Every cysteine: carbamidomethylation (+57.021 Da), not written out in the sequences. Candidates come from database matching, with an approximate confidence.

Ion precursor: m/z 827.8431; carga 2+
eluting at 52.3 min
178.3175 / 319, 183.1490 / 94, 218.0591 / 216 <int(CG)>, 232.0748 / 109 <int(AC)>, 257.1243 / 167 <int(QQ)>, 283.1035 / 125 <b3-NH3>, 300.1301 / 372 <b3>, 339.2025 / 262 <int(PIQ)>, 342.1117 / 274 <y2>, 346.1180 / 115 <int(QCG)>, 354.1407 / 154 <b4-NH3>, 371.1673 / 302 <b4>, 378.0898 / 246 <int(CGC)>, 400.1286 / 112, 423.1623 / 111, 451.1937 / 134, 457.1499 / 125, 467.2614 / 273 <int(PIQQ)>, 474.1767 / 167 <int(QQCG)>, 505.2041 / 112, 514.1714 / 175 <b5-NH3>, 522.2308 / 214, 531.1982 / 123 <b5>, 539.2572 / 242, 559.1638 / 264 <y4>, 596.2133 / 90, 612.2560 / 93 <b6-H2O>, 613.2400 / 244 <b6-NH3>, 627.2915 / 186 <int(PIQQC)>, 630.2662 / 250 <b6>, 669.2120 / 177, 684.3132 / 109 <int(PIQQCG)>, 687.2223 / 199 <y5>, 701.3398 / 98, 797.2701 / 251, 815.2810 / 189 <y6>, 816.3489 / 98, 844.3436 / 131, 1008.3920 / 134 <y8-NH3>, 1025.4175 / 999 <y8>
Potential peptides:
1) NGQACVPIQQCGCY (prob. 0.99)
Modified residues: only the fixed ones | Precursor error: +1.1 ppm | Backbone bonds with an ion: 8 of 13 | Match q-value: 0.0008 | Source protein: IgGFc-binding protein (FCGBP, Q9Y6R7) | Order taken from the database: N1-Q3, P7-I8, C11-G12, C13-Y14

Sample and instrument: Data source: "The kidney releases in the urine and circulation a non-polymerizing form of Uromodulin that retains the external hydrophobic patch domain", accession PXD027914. Origin (species): Homo sapiens. Experimental condition: method: Orbitrap Fusion Lumos, chymotrypsin digest, EThcD. Cleaved with chymotrypsin. MS/MS fragmentation: HCD.